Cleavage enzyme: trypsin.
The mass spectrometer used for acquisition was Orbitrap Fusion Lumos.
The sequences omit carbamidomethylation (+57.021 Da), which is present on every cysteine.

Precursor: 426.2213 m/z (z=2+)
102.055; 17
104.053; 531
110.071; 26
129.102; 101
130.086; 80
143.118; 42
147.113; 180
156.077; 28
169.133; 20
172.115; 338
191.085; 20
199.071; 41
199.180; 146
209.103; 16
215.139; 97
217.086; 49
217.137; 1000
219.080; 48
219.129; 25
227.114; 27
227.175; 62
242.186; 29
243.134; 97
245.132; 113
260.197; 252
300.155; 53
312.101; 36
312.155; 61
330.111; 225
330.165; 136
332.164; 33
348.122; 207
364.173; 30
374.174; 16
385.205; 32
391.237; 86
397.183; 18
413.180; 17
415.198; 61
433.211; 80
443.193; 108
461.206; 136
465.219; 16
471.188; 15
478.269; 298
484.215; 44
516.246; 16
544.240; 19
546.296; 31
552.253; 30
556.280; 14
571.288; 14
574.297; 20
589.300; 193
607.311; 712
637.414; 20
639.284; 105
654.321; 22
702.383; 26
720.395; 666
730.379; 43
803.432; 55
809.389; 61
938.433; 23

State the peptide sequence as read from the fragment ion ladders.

Given a precursor m/z of 426.2213 and a charge of 2+, the neutral mass equals 850.428 Da.

y series, read from the C-terminus, starting from water plus a proton (19.018):
y1 147.113: +128.095 = K
y2 260.197: +113.084 = L/I
y4 478.269: +218.072 = a gap that may be A + M(+15.99), or M + S (this step gives no order)
y5 607.311: +129.042 = E
y6 720.395: +113.084 = L/I
Final y -> MH+: 131.04 = M

Here is the b series, read from the N-terminus and starting from a proton (1.007):
b2 245.132: +244.125 = a gap that may be F + P, or L/I + M (this step gives no order)
b3 374.174: +129.042 = E

Sequence with mass gaps: MLE<218.072>LK. L stands for leucine or isoleucine, which have the same mass.

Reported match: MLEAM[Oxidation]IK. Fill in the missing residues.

218.072: AM[Oxidation], 218.073 by calculation
Peptide mass: 850.429 Da (calculated).

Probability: 99%
Fragment assignments:
102.055 → imm E
104.053 → imm M
129.102 → y1-H2O
130.086 → y1-NH3
147.113 → y1
191.085 → internal-AM[Oxidation]-CO
215.139 → internal-LE-CO
217.137 → a2
219.080 → internal-AM[Oxidation]
242.186 → y2-H2O
243.134 → internal-LE
245.132 → b2
260.197 → y2
330.111 → internal-EAM[Oxidation]-H2O
332.164 → internal-AM[Oxidation]I
348.122 → internal-EAM[Oxidation]
374.174 → b3
461.206 → internal-LEAM[Oxidation]
478.269 → y4
589.300 → y5-H2O
607.311 → y5
702.383 → y6-H2O
720.395 → y6